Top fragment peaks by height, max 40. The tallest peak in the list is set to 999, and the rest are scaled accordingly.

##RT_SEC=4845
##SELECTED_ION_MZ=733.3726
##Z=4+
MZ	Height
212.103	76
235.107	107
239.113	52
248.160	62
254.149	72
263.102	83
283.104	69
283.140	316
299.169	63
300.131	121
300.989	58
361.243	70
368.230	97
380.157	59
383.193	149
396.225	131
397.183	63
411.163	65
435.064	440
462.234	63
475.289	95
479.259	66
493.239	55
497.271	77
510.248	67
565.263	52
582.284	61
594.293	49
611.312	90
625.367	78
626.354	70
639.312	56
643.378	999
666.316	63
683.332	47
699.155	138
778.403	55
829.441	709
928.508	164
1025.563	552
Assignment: TPNGQIVHTGDFKFDFTPVGEPANLTK, 0.90
Mods: none | Chemical formula: C133H200N34O41 | Calculated monoisotopic mass: 2929.4610 Da | Precursor mass error: +0.1 ppm | Cleavages seen: 8 of 26 | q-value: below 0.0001 | Protein: Ribonuclease J (rnjA, A0A0B6AD46) | Protein positions: 154-180 | Protein's organism: Priestia megaterium | Measured neutral mass: 2929.461 Da | Order taken from the database: T1-I6, V7-T17, G20-E21, P22-A23, T26-K27
Peak labels:
212.103 → PN internal
235.107 → DF-CO internal
239.113 → HT internal
248.160 → y2
254.149 → PVG internal
263.102 → DF internal
283.140 → PAN internal
299.169 → GQI internal
300.131 → NGQ internal
361.243 → y3
383.193 → PVGE internal
396.225 → PANL internal
397.183 → PNGQ internal
411.163 → HTGD internal
475.289 → y4
497.271 → PANLT internal
594.293 → b6-NH3
611.312 → b6
625.367 → y6-H2O
626.354 → y6-NH3
643.378 → y6
829.441 → y8
928.508 → y9
1025.563 → y10

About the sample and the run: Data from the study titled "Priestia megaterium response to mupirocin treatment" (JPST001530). Material from Priestia megaterium NBRC 15308 = ATCC 14581 was analysed. Sample conditions: strain: NBRC 15308 (ATCC 14581). The protein sample was treated with trypsin for digestion. Instrument: Q Exactive.